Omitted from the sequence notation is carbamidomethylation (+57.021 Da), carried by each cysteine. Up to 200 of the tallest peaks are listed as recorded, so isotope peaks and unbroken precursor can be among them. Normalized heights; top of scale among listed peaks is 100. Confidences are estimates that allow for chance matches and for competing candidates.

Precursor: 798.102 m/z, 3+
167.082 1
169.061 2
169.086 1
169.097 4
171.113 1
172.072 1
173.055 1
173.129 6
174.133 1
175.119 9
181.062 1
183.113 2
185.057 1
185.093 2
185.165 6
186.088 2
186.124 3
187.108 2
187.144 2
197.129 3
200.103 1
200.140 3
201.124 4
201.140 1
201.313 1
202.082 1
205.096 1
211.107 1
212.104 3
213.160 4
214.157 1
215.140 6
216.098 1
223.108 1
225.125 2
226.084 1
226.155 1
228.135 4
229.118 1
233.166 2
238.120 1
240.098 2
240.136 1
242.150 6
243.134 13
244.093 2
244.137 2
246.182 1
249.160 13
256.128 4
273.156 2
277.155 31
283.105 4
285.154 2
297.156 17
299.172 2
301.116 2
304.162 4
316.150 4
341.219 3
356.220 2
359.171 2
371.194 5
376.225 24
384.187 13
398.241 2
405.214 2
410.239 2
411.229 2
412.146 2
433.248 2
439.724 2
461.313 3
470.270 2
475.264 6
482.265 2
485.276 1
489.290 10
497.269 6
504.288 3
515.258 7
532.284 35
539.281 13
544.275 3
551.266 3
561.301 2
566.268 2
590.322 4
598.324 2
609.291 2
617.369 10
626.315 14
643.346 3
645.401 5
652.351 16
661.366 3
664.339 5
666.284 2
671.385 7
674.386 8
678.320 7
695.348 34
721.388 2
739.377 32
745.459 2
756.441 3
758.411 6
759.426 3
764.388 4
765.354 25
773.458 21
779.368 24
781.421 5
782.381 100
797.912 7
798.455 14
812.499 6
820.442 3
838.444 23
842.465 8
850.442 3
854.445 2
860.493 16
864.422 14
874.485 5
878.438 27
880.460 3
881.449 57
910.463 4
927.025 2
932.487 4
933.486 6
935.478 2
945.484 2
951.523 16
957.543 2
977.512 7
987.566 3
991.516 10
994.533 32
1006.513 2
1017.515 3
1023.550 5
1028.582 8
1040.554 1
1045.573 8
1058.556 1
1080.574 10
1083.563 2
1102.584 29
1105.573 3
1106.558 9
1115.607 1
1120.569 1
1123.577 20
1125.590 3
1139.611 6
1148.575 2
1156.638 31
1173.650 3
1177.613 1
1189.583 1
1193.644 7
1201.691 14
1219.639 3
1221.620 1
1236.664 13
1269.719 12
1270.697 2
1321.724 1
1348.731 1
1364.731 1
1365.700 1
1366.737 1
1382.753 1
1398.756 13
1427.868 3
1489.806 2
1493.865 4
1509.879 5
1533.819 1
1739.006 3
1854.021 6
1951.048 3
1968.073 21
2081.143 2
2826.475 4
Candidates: {"IWHRLARYLAWRPHLCSR with an M+1 precursor": 0.15, "DLPVVDVDGAVRTPGITQPMRR": 0.10, "[+43.0058]-ILGPVVDAEGIAKSVM[+15.9949]TVKYSR": 0.05}
More than one peptide fits the precursor and some of the fragments.
Identified fragments, assuming the first: y1 = 175.119 | y17(2+) = 1139.611 | b13(2+) = 860.493 | b6-H2O = 759.426

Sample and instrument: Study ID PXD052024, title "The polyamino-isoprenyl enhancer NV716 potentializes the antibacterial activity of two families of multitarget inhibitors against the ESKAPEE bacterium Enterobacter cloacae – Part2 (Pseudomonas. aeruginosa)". Material from Pseudomonas aeruginosa BWHPSA046 was analysed. Sample details: strain: PAO1; material: total cell lysate; extract: streptavidin enrichment of desthiobiotin-clicked proteins. Proteolytic enzyme: trypsin. Acquisition instrument: Q Exactive Plus. Multiply charged fragments may be listed at their singly charged m/z, since the data were charge-deconvoluted.